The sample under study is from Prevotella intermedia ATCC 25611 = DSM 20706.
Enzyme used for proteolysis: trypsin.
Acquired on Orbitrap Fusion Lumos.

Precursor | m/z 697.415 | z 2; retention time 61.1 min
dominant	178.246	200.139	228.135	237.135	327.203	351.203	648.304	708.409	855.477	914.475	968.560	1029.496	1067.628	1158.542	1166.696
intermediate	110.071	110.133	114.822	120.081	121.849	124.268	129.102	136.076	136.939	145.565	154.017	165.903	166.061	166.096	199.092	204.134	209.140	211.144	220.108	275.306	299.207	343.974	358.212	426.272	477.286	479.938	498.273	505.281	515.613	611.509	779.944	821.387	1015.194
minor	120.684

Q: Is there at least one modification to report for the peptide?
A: Modifications to report: none.

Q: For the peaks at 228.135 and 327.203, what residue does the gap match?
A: The interval measures 99.068 and matches valine (V), residue mass 99.068.

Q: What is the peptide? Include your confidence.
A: NLVVLFPIFFGK
Est. probability: 99%

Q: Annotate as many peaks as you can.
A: 120.081: imm. F; 129.102: y1-H2O; 200.139: a2; 204.134: y2; 211.144: internal PI; 228.135: b2; 299.207: a3; 327.203: b3; 351.203: y3; 358.212: internal LFP; 426.272: b4; 498.273: y4; 505.281: internal FPIF; 708.409: y6; 855.477: y7; 968.560: y8; 1067.628: y9; 1166.696: y10

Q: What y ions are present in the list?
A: y2, y3, y4, y6, y7, y8, y9 and y10.

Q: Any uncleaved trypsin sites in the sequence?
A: No missed sites.

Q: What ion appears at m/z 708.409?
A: The peak at m/z 708.409 is the ion y6, which here means the last 6 residues (PIFFGK), charge 1+.

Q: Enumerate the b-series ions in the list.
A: b2, b3 and b4.